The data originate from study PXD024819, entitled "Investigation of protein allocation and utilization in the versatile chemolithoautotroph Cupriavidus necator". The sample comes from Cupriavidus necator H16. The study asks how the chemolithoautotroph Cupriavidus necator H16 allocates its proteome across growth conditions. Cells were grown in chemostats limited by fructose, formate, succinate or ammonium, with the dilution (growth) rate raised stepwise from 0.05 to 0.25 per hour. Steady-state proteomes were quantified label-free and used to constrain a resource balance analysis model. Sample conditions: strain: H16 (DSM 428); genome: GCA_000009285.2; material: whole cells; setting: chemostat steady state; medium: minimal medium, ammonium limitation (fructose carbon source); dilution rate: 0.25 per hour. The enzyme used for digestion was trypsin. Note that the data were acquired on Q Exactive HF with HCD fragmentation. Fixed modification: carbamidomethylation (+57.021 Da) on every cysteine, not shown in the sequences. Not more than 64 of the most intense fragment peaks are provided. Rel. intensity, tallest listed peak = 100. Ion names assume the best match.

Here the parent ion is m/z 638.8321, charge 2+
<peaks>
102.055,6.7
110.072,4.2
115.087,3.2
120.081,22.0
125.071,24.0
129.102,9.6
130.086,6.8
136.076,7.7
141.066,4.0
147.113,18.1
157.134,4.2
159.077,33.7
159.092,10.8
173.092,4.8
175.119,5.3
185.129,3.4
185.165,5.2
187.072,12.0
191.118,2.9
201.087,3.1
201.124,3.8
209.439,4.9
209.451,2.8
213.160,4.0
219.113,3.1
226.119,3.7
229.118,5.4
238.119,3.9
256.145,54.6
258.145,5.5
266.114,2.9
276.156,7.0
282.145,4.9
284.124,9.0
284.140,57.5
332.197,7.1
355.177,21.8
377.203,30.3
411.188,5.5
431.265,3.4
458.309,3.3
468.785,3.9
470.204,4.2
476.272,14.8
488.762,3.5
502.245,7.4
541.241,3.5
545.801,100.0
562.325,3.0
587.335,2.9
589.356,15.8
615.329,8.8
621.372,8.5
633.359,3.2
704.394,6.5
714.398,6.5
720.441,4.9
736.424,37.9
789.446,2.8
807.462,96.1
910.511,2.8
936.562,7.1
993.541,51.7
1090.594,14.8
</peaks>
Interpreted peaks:
y1	147.113
y2	276.156
y3	377.203
y4	476.272
y5	589.356
y6	736.424
y7	807.462
y8	993.541
y9	1090.594
y9^2	545.801
b2	187.072
b3	284.124
b4	470.204
b5	541.241
y1-H2O	129.102
y1-NH3	130.086
y2-H2O	258.145
y7-H2O	789.446
y8-NH3^2	488.762
b3-H2O	266.114
a2	159.077
internal LV-CO	185.165
internal AF-CO	191.118
internal VT	201.124
internal LV	213.160
internal AF	219.113
internal PW-CO	256.145
internal PW	284.140
internal AFL	332.197
internal APW	355.177
internal AFLV	431.265
internal PWAF	502.245
internal PWAFL	615.329
internal PWAFLV	714.398
immonium E	102.055
immonium F	120.081
immonium W	159.092
Potential peptides:
* DAPWAFLVTEK (0.99)
Mods: none; Monoisotopic mass: 1275.6499 Da; Precursor error: -0.2 ppm; Matched intensity: 83%; Bonds covered: 9 of 10